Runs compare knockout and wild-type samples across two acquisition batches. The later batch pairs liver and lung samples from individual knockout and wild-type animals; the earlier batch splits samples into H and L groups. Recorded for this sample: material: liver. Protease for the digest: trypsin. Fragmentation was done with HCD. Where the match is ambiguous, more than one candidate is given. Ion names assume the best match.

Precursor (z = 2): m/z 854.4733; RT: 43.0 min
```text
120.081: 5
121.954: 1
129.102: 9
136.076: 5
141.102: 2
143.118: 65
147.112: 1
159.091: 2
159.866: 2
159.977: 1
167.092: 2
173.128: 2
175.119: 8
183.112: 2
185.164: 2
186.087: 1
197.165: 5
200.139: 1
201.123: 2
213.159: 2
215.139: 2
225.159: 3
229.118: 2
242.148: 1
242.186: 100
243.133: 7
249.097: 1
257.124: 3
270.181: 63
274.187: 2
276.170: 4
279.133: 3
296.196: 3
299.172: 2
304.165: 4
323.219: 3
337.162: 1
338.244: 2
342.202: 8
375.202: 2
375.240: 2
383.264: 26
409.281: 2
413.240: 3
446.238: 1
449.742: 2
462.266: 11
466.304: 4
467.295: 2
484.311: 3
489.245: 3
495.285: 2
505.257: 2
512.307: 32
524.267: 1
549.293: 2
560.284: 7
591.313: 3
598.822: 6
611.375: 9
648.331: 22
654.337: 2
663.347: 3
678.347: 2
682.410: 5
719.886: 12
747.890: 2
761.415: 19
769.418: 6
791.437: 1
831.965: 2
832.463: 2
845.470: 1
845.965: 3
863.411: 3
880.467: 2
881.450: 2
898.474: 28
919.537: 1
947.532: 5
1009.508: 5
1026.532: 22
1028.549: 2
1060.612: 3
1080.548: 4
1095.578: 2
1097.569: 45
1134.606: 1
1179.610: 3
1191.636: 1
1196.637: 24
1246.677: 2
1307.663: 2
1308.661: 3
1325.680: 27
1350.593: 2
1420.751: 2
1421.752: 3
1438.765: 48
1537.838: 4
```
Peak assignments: y1 +R = 175.119, y2 +V = 274.187, y4 +ST = 462.266, y5 +E = 591.313, y6 +G = 648.331, y7 +L = 761.415, y8 +H = 898.474, y8++ = 449.742, y9 +Q = 1026.532, y10 +A = 1097.569, y10++ = 549.293, y11 +V = 1196.637, y11++ = 598.822, y12 +E = 1325.680, y12++ = 663.347, y13 +L = 1438.765, y13++ = 719.886, y14 +V = 1537.838, y14++ = 769.418, b2 +[Carbamidomethyl]-LV = 270.181, b3 +L = 383.264, b4 +E = 512.307, b5 +V = 611.375, b6 +A = 682.410, b8 +QH = 947.532, b9 +L = 1060.612, b11 +GE = 1246.677, y8-H2O = 880.467, y8-NH3 = 881.450, y9-NH3 = 1009.508, y9-NH3++ = 505.257, y10-NH3 = 1080.548, y11-NH3 = 1179.610, y12-H2O = 1307.663, y12-NH3 = 1308.661, y12-H2O++ = 654.337, y13-H2O = 1420.751, a1 = 143.118, a2 = 242.186, a4 = 484.311, a8 = 919.537, precursor-H2O++ = 845.470, precursor-NH3++ = 845.965, int. TV-CO = 173.128, int. TV-H2O = 183.112, int. VL-CO = 185.164, int. TV = 201.123, int. VL = 213.159, int. LE-CO = 215.139, int. EV = 229.118, int. LE = 243.133, int. VAQ = 299.172, int. AQH = 337.162, int. VLE = 342.202, int. LEVA = 413.240
Top candidate: [Carbamidomethyl]-LVLEVAQHLGESTVR (moderate)
Neutral mass: 1706.932 Da